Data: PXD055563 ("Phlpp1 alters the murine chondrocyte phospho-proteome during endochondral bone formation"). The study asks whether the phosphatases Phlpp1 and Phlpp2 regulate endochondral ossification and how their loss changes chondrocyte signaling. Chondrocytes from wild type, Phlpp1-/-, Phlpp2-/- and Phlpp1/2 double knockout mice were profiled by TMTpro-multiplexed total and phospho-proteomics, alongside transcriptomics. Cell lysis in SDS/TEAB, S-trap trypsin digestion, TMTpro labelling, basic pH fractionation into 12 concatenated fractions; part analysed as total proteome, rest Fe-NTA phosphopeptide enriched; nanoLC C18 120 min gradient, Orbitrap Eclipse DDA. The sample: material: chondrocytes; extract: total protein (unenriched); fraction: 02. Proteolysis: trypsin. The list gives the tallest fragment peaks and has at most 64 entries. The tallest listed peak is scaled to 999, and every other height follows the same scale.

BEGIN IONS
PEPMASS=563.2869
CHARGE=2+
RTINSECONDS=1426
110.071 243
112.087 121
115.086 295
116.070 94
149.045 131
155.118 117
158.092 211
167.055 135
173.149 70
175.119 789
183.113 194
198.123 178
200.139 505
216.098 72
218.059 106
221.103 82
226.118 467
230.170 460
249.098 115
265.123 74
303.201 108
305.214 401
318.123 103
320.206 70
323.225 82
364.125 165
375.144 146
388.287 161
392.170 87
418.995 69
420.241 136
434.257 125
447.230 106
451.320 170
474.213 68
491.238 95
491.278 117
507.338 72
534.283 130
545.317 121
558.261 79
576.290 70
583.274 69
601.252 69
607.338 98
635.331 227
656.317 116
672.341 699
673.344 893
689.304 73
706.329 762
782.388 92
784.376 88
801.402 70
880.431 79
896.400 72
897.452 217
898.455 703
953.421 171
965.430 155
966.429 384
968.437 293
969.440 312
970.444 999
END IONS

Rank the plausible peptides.
(+304.21)-DNTVGC(+57.02)R
Estimated confidence: 0.98

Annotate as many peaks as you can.
y1+ at 175.119, y6+ at 706.329, cleaved tag at 305.214, b3+ at 635.331, y1-NH3+ at 158.092, y3-NH3+ at 375.144, b1+ at 420.241, b2+ at 534.283, imm R-NH3 at 112.087, y2-NH3+ at 318.123, a3+ at 607.338, y4+ at 491.238, y3+ at 392.170, y6-NH3+ at 689.304, y4-NH3+ at 474.213

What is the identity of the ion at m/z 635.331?
m/z 635.331 is due to b3+, that is, the first 3 residues (DNT), charge 1+.

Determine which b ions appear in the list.
b1, b2 and b3.

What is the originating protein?
tRNA (uracil-5-)-methyltransferase homolog A (Trmt2a, Q8BNV1), residues 245 to 251.

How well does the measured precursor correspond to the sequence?
Against the calculated m/z of 563.2857, the error is +2.1 ppm.